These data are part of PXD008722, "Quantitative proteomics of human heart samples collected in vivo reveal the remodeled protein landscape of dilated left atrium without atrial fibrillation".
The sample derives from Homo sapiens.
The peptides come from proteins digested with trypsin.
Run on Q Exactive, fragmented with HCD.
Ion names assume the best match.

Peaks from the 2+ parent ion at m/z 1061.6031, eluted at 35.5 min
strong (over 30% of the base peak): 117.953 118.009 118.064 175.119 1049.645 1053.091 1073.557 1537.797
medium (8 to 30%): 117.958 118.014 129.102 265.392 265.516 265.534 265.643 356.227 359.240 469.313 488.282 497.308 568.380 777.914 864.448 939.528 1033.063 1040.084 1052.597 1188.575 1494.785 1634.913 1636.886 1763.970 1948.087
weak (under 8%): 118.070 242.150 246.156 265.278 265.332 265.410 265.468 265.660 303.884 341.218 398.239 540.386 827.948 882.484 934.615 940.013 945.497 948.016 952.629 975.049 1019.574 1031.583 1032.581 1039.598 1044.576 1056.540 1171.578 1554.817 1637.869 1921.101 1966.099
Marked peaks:
y(1) 175.12
QL internal 242.15
y(2) 246.16
QLV internal 341.22
b(3) 356.23
y(3) 359.24
b(4) 469.31
y(4) 488.28
a(5) 540.39
b(5) 568.38
y(13) 2+ 777.91
b(15) 2+ 882.48
b(8) 934.62
y(8) 945.50
y(16) 2+ 948.02
b(9) 1049.65
parent-H2O 2+ 1052.60
parent-NH3 2+ 1053.09
y(9)-NH3 1056.54
y(9) 1073.56
y(10) 1188.58
y(13)-NH3 1537.80
y(13) 1554.82
b(14) 1634.91
b(15) 1763.97
b(17) 1948.09
ID: VKQLVPIRDQSLQEELAR
Estimated confidence: 0.99
Other possibilities: none in contention
Source protein: Alpha-actinin-2 (ACTN2, P35609)
Protein positions: 614-631
Precursor neutral mass: 2121.192 Da
Stretches of unproven order: V1-K2, P6-R8, S11-E14